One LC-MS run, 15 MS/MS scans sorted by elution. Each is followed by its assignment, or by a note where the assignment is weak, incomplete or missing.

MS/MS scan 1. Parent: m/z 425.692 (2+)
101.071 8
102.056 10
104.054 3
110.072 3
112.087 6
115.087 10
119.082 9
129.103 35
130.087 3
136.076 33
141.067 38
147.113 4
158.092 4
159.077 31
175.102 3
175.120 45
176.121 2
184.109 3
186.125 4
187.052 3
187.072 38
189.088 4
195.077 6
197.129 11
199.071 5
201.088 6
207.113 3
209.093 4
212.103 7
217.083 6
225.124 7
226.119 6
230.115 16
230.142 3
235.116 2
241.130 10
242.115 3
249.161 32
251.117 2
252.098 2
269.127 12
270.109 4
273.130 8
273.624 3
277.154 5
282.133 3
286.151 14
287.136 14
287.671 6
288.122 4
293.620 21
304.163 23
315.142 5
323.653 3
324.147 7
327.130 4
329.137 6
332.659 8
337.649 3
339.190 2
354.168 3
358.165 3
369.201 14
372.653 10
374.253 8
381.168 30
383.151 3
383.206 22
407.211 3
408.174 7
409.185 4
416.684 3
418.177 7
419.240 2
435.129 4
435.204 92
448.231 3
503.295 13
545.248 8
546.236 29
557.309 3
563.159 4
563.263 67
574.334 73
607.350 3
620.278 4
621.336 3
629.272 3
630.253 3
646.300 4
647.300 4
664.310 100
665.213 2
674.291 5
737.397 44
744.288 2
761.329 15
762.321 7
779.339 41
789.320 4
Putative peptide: ADTQMER, probability 0.99
Peak identities:
101.07	imm(Q)
102.06	imm(E)
104.05	imm(M)
112.09	imm(R-17)
158.09	y1-17
159.08	a2
175.12	y1
176.12	y1 iso1
187.07	b2
189.09	internal DT-28
199.07	internal DT-18
212.10	internal TQ-18
217.08	internal DT
230.12	internal TQ
270.11	b3-18
273.13	y4-18^2
273.62	y4-17^2
282.13	y4^2
286.15	y2-18
287.14	y2-17
288.12	b3
304.16	y2
323.65	y5-18^2
324.15	y5-17^2
332.66	y5^2
381.17	y6-18^2
416.68	p-18^2
418.18	y3-17
435.20	y3
545.25	y4-18
546.24	y4-17
563.26	y4
646.30	y5-18
664.31	y5
761.33	y6-18
779.34	y6
Likely also present: IYAEAKR (2+, m/z 425.75): b2 277.15, y3 374.25, y4 503.30, y5 574.33, y6 737.40

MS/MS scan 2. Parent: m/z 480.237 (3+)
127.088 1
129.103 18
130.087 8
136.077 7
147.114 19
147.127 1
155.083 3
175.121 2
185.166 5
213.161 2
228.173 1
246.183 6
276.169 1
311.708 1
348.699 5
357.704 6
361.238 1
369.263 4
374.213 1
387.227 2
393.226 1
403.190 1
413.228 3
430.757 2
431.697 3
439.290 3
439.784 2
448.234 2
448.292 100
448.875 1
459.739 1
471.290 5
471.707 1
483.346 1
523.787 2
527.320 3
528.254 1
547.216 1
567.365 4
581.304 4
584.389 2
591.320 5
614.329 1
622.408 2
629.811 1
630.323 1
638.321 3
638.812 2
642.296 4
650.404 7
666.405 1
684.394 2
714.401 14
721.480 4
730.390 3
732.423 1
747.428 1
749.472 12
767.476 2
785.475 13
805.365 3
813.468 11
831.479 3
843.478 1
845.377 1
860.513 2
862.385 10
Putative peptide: YNDKLEETDRR, probability 0.90
Peak identities:
136.08	imm(Y)
175.12	y1
403.19	y6^2
459.74	y7^2
523.79	y8^2
581.30	y9^2
629.81	y10-17^2
638.32	y10^2

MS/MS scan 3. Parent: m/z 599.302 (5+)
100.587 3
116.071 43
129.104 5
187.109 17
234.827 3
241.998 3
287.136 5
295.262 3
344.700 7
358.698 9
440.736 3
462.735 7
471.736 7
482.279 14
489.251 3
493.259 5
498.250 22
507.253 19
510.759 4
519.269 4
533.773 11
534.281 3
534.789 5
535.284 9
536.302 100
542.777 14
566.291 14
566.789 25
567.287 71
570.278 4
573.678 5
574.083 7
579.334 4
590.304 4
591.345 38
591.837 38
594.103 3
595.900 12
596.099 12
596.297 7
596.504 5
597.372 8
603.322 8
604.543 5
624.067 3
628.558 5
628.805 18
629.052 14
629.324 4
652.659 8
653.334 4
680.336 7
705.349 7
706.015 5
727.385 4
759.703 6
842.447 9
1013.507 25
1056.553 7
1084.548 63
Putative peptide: VRPEPHYSAPQENKQSSRPGRDAEEK, probability 0.60
Peak identities:
129.10	y1-18
287.14	y5-18^2
358.70	b6^2
482.28	b4
510.76	b9-17^2
519.27	b9^2
579.33	b5
595.90	p-17^5
596.10	p-17^5 iso1
596.30	p-17^5 iso2
652.66	y17^3
680.34	y12^2
705.35	y19^3
759.70	y20^3

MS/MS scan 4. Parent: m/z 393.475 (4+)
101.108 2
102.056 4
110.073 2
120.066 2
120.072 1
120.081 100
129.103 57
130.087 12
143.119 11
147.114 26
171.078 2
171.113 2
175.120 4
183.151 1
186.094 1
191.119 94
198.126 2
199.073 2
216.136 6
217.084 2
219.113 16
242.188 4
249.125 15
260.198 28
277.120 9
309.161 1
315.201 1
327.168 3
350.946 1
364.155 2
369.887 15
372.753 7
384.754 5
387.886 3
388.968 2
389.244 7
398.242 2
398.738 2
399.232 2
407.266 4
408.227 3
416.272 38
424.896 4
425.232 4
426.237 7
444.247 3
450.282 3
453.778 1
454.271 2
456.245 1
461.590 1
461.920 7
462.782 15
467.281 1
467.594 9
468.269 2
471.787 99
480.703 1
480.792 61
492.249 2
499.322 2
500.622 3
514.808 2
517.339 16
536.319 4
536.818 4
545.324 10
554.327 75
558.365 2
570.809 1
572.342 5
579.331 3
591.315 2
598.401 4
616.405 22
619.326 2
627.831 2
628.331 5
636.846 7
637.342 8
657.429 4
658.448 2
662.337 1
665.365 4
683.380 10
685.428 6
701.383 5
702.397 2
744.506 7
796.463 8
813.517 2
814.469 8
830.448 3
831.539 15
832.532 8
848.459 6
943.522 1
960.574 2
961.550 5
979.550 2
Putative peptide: AVKDEEEIGRIRR, probability 0.90
Peak identities:
101.11	imm(K)
102.06	imm(E)
143.12	a2
171.11	b2
175.12	y1
350.95	y11^4
388.97	p-18^4
424.90	y10^3
425.23	y10^3 iso1
450.28	y7^2
467.59	y11^3
500.62	y12^3
514.81	y8^2
570.81	y9-17^2
579.33	y9^2
627.83	y10-18^2
628.33	y10-17^2
636.85	y10^2
657.43	y5
Likely also present: AFESKVKELK (3+, m/z 393.57): y1 147.11, b2 219.11, y2 260.20, y3 389.24, y4 517.34, y5 616.41, y6 744.51, y7 831.54, y8 960.57

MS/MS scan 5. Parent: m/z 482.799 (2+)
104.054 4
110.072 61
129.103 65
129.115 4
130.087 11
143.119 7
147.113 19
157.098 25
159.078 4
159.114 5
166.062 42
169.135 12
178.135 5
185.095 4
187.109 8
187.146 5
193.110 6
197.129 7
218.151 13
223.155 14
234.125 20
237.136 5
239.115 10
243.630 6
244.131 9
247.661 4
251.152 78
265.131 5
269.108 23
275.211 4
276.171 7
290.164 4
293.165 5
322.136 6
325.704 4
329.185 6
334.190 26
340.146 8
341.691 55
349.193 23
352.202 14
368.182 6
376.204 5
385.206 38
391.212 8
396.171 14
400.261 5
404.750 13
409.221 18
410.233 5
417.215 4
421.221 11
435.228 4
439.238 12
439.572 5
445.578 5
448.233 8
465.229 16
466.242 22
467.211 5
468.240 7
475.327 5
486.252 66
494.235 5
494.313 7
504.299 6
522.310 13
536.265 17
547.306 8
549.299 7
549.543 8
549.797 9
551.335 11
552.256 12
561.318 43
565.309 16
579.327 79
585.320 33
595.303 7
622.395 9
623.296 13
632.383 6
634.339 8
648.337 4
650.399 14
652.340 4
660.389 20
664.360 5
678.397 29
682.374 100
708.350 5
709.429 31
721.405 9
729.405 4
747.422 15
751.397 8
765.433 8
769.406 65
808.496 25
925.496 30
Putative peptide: GVVSFTVKK, probability 0.90
Peak identities:
129.10	a2
130.09	y1-17
147.11	y1
157.10	b2
275.21	y2
404.75	y7^2
475.33	y4
622.40	y5
709.43	y6
808.50	y7
Likely also present: IHTGIGVSPVHMAK (3+, m/z 482.94): y2 218.15, b2 251.15, y3 349.19, b3 352.20, b4 409.22, y4 486.25, b5 522.31, b6 579.33, y5 585.32, b7 678.40, y6 682.37, b8 765.43, y7 769.41, y9 925.50

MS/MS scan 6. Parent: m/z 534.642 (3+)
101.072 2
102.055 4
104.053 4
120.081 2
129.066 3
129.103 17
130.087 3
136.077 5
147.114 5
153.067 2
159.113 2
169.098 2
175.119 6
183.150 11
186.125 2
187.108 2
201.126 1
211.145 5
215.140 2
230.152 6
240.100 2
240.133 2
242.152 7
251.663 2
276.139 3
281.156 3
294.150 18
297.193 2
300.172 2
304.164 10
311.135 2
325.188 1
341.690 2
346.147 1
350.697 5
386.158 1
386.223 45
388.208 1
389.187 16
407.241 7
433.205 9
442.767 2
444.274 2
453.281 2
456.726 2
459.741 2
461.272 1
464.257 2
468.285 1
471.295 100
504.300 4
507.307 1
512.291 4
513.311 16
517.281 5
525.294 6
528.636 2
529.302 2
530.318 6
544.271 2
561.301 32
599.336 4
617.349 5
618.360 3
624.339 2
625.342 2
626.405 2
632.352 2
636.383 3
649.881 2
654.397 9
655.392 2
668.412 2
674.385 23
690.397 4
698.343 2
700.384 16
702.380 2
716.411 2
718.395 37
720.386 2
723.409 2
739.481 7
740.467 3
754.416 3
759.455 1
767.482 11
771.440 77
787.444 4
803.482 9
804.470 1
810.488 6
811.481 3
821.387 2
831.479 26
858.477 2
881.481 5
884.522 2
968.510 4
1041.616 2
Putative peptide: M(+15.99)RILSTLPIKEER, probability 0.99
Peak identities:
102.06	imm(E)
104.05	imm(M)
175.12	y1
183.15	internal LP-28
201.13	internal LS
211.15	internal LP
215.14	internal TL
281.16	y4^2
300.17	b5-18^2
304.16	y2
350.70	b6-18^2
386.22	y6^2
407.24	b7-18^2
433.21	y3
442.77	y7^2
468.29	internal PIKE
513.31	p-64^3
528.64	p-18^3
530.32	b4
544.27	y4-17
561.30	y4
599.34	b5-18
617.35	b5
649.88	b11^2
654.40	b6-64
674.39	y5
690.40	a6
700.38	b6-18
718.40	b6
754.42	y6-17
767.48	b7-64
771.44	y6
803.48	a7
831.48	b7
884.52	y7
1041.62	b9

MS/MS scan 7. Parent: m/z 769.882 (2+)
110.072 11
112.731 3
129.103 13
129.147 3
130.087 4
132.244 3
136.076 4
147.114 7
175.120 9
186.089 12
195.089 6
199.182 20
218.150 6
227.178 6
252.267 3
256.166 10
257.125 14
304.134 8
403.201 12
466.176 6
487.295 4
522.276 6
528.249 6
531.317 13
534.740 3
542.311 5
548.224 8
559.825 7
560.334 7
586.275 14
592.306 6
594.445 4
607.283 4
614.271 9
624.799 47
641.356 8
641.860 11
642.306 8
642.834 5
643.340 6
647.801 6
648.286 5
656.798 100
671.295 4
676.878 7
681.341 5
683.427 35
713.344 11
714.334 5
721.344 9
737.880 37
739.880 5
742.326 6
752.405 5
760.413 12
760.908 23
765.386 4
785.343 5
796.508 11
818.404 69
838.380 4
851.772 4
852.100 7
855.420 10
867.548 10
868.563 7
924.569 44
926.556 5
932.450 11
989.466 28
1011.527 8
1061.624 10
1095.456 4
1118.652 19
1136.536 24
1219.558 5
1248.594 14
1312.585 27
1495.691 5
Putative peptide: VGVM(+15.99)FGNPETTTGGR, probability 0.90
Peak identities:
129.10	a2
175.12	y1
256.17	b3
304.13	internal GVM(+15.99)
403.20	b4
466.18	internal M(+15.99)FGN
592.31	y6
721.34	b7
818.40	y8
932.45	y9
989.47	y10
1136.54	y11
Likely also present: ANAYGHGALPVAGALR (2+, m/z 769.42): b2 186.09, b3 257.13, b6 614.27, b7 671.30, y7 683.43, b8 742.33, y8 796.51, y9 867.55, y10 924.57, y11 1061.62, y12 1118.65

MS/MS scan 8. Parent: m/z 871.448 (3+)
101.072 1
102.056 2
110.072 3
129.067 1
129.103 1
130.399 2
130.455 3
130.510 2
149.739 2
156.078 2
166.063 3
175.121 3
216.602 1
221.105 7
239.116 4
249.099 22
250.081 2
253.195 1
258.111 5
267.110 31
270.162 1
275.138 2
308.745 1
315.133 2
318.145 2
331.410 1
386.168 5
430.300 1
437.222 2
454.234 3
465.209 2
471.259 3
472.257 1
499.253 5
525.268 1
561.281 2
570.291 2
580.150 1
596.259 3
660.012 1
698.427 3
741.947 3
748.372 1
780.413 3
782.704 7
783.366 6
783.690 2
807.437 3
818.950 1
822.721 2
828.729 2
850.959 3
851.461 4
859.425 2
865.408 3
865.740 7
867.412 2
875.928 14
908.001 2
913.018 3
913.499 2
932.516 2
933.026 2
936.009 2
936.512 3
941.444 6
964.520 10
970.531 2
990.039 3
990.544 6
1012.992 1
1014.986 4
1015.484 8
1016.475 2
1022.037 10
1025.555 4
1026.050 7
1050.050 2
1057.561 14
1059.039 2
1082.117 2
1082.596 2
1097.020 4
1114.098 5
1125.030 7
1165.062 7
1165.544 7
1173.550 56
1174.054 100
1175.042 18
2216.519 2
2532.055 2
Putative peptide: AGEQLADGGLSPM(+15.99)VGRDEKGPTAVLK, probability 0.90
Peak identities:
101.07	a2
102.06	imm(E)
129.07	b2
129.10	y1-18
258.11	b3
386.17	b4
430.30	y4
471.26	a5
499.25	b5
570.29	b6
807.44	y15^2
850.96	y16^2
851.46	y16^2 iso1
932.52	y19-64^2
936.01	y18^2
936.51	y18^2 iso1
964.52	y19^2
990.04	y20-64^2
990.54	y20-64^2 iso1
1022.04	y20^2
1025.56	y21-64^2
1026.05	y21-64^2 iso1
1057.56	y21^2
1114.10	y22^2

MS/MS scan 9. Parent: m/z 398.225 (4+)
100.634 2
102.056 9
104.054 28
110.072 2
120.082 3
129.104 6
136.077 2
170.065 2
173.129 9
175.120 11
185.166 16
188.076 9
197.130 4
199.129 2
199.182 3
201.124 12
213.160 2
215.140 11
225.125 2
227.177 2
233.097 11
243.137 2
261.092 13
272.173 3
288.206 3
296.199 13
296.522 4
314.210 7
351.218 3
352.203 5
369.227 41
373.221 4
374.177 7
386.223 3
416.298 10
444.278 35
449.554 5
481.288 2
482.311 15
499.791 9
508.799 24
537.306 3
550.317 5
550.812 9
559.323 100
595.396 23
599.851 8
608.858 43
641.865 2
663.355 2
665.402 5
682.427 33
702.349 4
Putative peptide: MELVTESRLDKLR, probability 0.99
Peak identities:
102.06	imm(E)
104.05	imm(M)
173.13	internal VT-28
175.12	y1
185.17	internal LV-28
201.12	internal VT
213.16	internal LV
215.14	internal EL-28
225.13	internal EL-18
233.10	a2
243.14	internal EL
261.09	b2
288.21	y2
296.20	internal LVT-18
296.52	y7^3
314.21	internal LVT
373.22	y9^3
374.18	b3
416.30	y3
444.28	y7^2
499.79	y8-18^2
508.80	y8^2
550.32	y9-18^2
550.81	y9-17^2
559.32	y9^2
599.85	y10-18^2
608.86	y10^2
665.40	y11^2

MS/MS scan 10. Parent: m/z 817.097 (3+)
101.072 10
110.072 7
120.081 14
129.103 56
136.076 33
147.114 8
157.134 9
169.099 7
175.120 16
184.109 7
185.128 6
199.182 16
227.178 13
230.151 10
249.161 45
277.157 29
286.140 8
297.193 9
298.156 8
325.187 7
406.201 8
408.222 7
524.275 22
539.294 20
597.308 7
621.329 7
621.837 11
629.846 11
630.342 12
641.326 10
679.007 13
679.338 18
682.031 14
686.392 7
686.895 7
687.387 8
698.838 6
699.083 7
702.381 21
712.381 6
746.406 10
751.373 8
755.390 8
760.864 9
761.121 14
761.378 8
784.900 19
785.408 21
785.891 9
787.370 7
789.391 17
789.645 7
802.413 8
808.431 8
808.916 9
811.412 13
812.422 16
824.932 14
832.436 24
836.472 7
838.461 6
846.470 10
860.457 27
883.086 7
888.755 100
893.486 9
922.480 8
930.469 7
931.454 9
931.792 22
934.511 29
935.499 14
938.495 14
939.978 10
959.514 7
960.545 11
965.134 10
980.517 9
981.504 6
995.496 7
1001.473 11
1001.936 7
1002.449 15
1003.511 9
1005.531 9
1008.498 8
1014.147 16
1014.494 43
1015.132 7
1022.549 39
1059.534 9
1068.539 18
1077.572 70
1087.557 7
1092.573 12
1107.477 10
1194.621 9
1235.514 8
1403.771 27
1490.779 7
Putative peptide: YLEPAGVASASPLTSAPEEKLYR, probability 0.99
Peak identities:
136.08	imm(Y)
175.12	y1
249.16	a2
277.16	b2
325.19	internal PAGV
406.20	b3
597.31	y10^2
682.03	y20^3
702.38	y12^2
811.41	p-17^3
824.93	y15^2
860.46	y16^2
934.51	y7
938.50	y18^2
1005.53	y8
1022.55	y20^2
1092.57	y9
1403.77	y12
1490.78	y13

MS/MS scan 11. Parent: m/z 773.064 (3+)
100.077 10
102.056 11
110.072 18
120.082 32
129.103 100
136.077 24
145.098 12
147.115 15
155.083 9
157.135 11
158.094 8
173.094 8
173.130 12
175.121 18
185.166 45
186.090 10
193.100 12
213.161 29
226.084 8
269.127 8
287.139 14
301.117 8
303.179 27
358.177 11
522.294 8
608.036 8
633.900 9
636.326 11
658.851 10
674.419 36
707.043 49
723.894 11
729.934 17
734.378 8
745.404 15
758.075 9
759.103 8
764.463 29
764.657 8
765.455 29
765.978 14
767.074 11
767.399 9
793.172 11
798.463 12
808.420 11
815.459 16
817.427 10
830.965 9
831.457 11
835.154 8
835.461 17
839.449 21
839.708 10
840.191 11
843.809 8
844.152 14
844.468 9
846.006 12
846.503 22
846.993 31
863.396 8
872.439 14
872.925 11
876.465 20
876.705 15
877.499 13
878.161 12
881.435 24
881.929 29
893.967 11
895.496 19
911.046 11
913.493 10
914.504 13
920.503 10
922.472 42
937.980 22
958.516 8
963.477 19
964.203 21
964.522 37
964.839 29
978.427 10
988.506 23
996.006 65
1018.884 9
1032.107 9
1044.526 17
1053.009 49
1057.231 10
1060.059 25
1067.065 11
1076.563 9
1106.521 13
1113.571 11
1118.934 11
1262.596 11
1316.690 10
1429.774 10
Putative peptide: VLETIEQELGVKDGGTTEDQR, probability 0.90
Peak identities:
102.06	imm(E)
158.09	y1-17
175.12	y1
185.17	a2
213.16	b2
303.18	y2
767.07	p-18^3
767.40	p-17^3
835.46	b16^2
863.40	y8
872.93	y16-17^2
881.44	y16^2
881.93	y16^2 iso1
937.98	y17^2
978.43	y9
988.51	y18^2
1053.01	y19^2
1106.52	y10
1262.60	y12

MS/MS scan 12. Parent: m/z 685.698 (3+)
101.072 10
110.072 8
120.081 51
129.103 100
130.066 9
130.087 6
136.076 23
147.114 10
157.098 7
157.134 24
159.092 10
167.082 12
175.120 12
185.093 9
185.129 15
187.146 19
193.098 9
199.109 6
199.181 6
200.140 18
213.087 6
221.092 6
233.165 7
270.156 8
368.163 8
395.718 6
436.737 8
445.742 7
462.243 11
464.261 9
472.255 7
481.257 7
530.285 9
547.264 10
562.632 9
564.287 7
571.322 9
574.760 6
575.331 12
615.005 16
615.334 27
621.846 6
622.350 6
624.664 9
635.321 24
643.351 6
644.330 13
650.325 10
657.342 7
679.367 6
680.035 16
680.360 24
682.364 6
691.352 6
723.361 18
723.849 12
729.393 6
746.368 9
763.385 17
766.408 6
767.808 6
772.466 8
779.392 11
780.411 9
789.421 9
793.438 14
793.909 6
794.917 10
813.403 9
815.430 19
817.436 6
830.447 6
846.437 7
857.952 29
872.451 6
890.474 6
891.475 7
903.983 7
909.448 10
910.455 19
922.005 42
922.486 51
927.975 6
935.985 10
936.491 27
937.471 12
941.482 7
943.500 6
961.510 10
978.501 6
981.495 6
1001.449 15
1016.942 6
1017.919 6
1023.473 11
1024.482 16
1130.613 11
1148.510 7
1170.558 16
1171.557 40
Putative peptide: IAPVQHIVDTAFQAM(+15.99)QAAK, probability 0.90
Peak identities:
101.07	imm(Q)
110.07	imm(H)
120.08	imm(F)
129.10	y1-18
130.09	y1-17
147.11	y1
157.13	a2
185.13	b2
200.14	y2-18
547.26	y5-17
564.29	y5
571.32	y6-64
635.32	y6
680.04	p-17^3
746.37	y7-17
763.39	y7
903.98	y17-64^2
910.46	y8
935.99	y17^2
981.50	y9

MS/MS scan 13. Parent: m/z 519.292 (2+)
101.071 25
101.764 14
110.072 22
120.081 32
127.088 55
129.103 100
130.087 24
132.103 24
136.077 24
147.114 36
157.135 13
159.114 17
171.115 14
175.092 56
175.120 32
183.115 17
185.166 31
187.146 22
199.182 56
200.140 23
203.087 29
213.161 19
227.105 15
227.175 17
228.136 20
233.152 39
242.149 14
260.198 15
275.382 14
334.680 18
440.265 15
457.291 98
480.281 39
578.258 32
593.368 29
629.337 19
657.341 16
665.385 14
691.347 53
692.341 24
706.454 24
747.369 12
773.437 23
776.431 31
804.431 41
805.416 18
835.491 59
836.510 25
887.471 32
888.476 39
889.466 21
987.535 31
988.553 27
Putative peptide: AMELIGYLK, probability 0.99
Peak identities:
129.10	y1-18
130.09	y1-17
136.08	imm(Y)
147.11	y1
175.09	a2
203.09	b2
260.20	y2
480.28	y4
593.37	y5
706.45	y6
835.49	y7

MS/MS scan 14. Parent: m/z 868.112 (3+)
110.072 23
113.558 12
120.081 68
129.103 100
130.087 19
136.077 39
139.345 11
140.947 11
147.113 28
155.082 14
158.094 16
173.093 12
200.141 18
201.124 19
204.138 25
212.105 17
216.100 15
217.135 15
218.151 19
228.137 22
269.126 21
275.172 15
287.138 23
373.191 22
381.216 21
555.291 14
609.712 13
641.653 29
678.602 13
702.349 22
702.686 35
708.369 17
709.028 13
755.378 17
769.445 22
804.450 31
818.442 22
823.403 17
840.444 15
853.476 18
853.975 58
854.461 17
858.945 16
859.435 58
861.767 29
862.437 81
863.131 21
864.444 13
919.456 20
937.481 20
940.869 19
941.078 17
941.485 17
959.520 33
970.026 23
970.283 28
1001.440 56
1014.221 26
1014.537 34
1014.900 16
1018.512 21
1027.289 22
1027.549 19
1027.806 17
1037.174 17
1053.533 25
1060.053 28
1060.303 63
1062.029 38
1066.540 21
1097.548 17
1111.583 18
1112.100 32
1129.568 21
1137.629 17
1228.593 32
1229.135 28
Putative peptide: VRNMPTAAHTREMLDQALSVYAK, probability 0.90
Peak identities:
110.07	imm(H)
129.10	y1-18
130.09	y1-17
136.08	imm(Y)
147.11	y1
200.14	y2-18
201.12	y2-17
218.15	y2
381.22	y3
862.44	b15^2
1018.51	b18^2
1053.53	b19-17^2
1062.03	b19^2
1111.58	b20^2
1228.59	b22^2

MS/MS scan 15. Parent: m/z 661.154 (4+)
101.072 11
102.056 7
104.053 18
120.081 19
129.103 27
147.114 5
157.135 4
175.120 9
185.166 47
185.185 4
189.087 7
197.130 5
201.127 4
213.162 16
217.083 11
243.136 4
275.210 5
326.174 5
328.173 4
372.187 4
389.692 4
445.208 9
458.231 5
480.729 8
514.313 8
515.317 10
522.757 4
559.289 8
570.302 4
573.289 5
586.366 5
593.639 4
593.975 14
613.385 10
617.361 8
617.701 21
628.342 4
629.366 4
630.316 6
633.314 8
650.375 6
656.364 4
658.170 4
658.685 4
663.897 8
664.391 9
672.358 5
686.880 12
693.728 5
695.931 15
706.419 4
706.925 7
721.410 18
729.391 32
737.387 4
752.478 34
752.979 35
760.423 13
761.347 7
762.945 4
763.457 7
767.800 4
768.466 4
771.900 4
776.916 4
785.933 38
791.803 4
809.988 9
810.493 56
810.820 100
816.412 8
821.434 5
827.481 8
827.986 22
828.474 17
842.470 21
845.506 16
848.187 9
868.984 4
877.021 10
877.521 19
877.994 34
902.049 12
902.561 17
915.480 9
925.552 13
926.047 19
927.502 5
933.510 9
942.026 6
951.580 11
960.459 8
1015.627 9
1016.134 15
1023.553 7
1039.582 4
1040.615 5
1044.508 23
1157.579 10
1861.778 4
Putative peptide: VIGADGVKVLADLPPREVLLAQVLR, probability 0.99
Peak identities:
101.07	imm(Q)
102.06	imm(E)
175.12	y1
185.17	a2
213.16	b2
326.17	internal DLP
586.37	y5
617.36	b13-18^2
695.93	y12^2
752.48	y13^2
752.98	y13^2 iso1
767.80	y21^3
809.99	y14^2
810.49	y23^3
845.51	y15^2
848.19	y24^3
902.05	y16^2
951.58	y17^2
1015.63	y18^2
1016.13	y18^2 iso1

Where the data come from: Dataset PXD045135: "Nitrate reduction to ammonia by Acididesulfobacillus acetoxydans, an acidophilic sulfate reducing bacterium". The sample was taken from Acididesulfobacillus acetoxydans. Sample details: strain: DSM 29876; material: cells; medium: anoxic basal medium with glycerol and yeast extract; time: mid-exponential phase; treatment: sulfate as electron acceptor (20 mM sulfate). Peptides were generated by digestion with trypsin. Spectra were recorded on Orbitrap Exploris 480 using HCD fragmentation.